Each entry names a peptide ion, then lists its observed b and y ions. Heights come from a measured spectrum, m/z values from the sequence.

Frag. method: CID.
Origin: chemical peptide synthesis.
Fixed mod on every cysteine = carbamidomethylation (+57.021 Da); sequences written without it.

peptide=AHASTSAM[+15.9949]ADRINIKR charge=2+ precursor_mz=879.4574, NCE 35
280.140	31	b3+
468.220	15	b5+
530.341	31	y4+
555.252	31	b6+
626.289	92	b7+
643.425	230	y5+
645.851	15	y11++
696.375	31	y12++
728.354	15	b14++
773.325	31	b8+
775.409	61	y14++
792.402	77	b15++
799.526	999	y6+
843.939	61	y15++
844.362	46	b9+
959.389	584	b10+
985.590	31	y8+
1115.490	61	b11+
1342.617	31	b13+
1391.742	31	y12+
1455.701	31	b14+
1583.796	507	b15+

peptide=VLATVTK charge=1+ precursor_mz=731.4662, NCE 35
213.160	130	b2+
248.160	389	y2+
284.197	204	b3+
347.229	592	y3+
385.245	647	b4+
448.277	777	y4+
484.313	666	b5+
519.314	999	y5+
585.361	389	b6+
632.398	259	y6+

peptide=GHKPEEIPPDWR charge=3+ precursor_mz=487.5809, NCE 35
195.088	40	b2+
275.143	10	b5++
287.143	10	y4++
323.183	20	b3+
335.669	999	y5++
339.664	20	b6++
361.198	539	y2+
392.211	20	y6++
396.206	410	b7++
444.732	150	b8++
476.225	70	y3+
550.772	799	b10++
573.278	210	y4+
633.828	70	y10++
670.331	539	y5+
678.321	40	b6+
791.405	450	b7+

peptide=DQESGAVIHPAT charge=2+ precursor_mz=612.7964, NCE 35
244.093	346	b2+
288.155	230	y3+
354.706	96	y7++
373.135	211	b3+
425.214	634	y4+
426.732	38	y9++
460.167	500	b4+
469.222	19	b9++
491.254	192	y10++
517.189	115	b5+
538.298	557	y5+
553.267	922	b11++
555.283	154	y11++
588.226	346	b6+
637.367	672	y6+
687.294	288	b7+
708.404	135	y7+
765.425	999	y8+
800.378	577	b8+
852.457	577	y9+
937.437	423	b9+
981.500	672	y10+

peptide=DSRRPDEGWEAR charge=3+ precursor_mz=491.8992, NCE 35
175.119	125	y1+
246.156	500	y2+
258.138	42	b4++
306.664	500	b5++
364.178	708	b6++
375.199	83	y3+
428.699	83	b7++
457.210	83	b8++
480.215	208	y8++
550.249	125	b9++
558.265	125	y9++
614.771	999	b10++
618.299	125	y5+
650.289	83	b11++
747.342	375	y6+

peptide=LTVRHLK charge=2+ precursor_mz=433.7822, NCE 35
147.113	250	y1+
215.139	90	b2+
260.197	190	y2+
277.182	10	y4++
304.187	80	b5++
326.716	160	y5++
360.729	320	b6++
377.240	300	y6++
397.256	130	y3+
470.309	120	b4+
553.357	120	y4+
607.367	529	b5+
652.425	260	y5+
720.452	999	b6+
753.473	90	y6+

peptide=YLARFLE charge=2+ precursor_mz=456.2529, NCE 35
148.060	90	y1+
261.145	40	y2+
277.155	310	b2+
348.192	30	b3+
382.726	130	b6++
408.213	20	y3+
504.293	50	b4+
564.314	60	y4+
635.351	999	y5+
651.361	50	b5+
748.435	50	y6+
764.445	300	b6+